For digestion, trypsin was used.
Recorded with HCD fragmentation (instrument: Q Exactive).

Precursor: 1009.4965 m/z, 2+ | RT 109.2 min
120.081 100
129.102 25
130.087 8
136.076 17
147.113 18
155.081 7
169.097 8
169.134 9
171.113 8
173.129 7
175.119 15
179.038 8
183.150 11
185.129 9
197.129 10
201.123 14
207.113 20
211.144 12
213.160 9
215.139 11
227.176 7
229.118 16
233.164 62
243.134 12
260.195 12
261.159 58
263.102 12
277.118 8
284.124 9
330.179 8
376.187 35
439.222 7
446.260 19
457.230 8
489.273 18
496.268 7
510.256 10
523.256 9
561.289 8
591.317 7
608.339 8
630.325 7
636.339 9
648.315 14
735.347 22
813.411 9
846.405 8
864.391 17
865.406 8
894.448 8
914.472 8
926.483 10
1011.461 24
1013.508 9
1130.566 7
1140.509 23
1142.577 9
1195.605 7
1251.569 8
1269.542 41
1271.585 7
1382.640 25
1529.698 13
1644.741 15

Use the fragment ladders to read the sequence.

With a charge of 2+, the precursor at m/z 1009.4965 amounts to 2016.978 Da as a neutral molecule.

The y series is read from the C-terminus and starts from water plus a proton (19.018):
y1 147.113: +128.095 = K
y2 260.195: +113.082 = L/I
y 446.260: +186.065 = a gap (could be W, or A + D, or E + G, in either order)
y 561.289: +115.029 = D
y 648.315: +87.026 = S
y 735.347: +87.032 = S
y 864.391: +129.044 = possibly E
y 1011.461: +147.070 = F
y 1140.509: +129.048 = E
y 1269.542: +129.033 = E
y 1382.640: +113.098 = L/I
y 1529.698: +147.058 = F
y 1644.741: +115.043 = D
Gap from the last y ion to MH+: 373.24 = a gap, not read here

b ladder from the N-terminus, baseline proton = 1.007:
b2 261.159: +260.152 = a gap (could be F + L/I, in either order)
b4 489.273: +228.114 = a gap (could be D + L/I, or E + V, in either order)
b5 636.339: +147.066 = F

The complement of y 1644.741 lies 113.09 from b 261.159: L/I

Sequence with mass gaps: [gap 260.152]LDFLEEF[gap 129.044]SSD[gap 186.065]LK. L is written for L/I.

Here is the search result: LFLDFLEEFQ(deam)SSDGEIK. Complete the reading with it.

The gap of 260.152 is LF, calculated 260.152.
The gap of 129.044 is Q(deam), calculated 129.043.
The gap of 186.065 is GE, calculated 186.064.
Whole peptide: calculated 2016.957 Da, measured 2016.978.

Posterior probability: 0.99
Annotated peaks: 120.081 -> Imm-F | 233.164 -> a2 | 261.159 -> b2 | 1269.542 -> y11 | 376.187 -> int FLD | 129.102 -> y1-H2O | 1382.640 -> y12 | 1011.461 -> y9 | 1140.509 -> y10 | 735.347 -> y7 | 446.260 -> y4 | 489.273 -> b4 | 147.113 -> y1 | 864.391 -> y8 | 229.118 -> int LD | 1644.741 -> y14 | 201.123 -> int LD-CO | 648.315 -> y6 | 1529.698 -> y13 | 243.134 -> int LE | 263.102 -> int DF | 260.195 -> y2 | 215.139 -> int LE-CO | 523.256 -> int FLDF | 636.339 -> b5 | 130.087 -> y1-NH3 | 561.289 -> y5 | 277.118 -> int EF | 608.339 -> a5